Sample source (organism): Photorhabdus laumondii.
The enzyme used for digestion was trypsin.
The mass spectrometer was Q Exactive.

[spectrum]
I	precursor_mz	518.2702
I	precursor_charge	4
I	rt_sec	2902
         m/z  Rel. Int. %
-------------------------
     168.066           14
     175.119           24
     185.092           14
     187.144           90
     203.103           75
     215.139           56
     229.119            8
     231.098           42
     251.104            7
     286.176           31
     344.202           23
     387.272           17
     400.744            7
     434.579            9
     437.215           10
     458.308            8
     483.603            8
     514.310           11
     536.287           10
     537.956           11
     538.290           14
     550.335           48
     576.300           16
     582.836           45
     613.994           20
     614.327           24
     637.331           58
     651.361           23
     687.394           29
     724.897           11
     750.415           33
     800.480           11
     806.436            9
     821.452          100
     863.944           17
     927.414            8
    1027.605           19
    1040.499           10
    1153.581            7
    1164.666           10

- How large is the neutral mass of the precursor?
  Mass (neutral) 2069.052 Da, computed as (m/z − 1.00728) × 4.

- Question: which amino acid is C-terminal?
  R (arginine).

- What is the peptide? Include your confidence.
  TELDYFHHGGILHYVIR
Reliability: 0.99

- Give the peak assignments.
  m/z 175.119: y1
m/z 203.103: a2
m/z 229.119: internal LD
m/z 231.098: b2
m/z 344.202: y5++
m/z 387.272: y3
m/z 400.744: y6++
m/z 434.579: y11+++
m/z 483.603: y12+++
m/z 514.310: y9++
m/z 537.956: y13+++
m/z 538.290: y13+++ iso1
m/z 550.335: y4
m/z 576.300: y14+++
m/z 582.836: y10++
m/z 613.994: y15+++
m/z 614.327: y15+++ iso1
m/z 651.361: y11++
m/z 687.394: y5
m/z 724.897: y12++
m/z 800.480: y6
m/z 806.436: y13++
m/z 863.944: y14++
m/z 1027.605: y9
m/z 1164.666: y10
Likely co-fragmented peptide: TLAITVFDR [z=2] - b2 215.139, b3 286.176, y3 437.215, y4 536.287, y5 637.331, y6 750.415, y7 821.452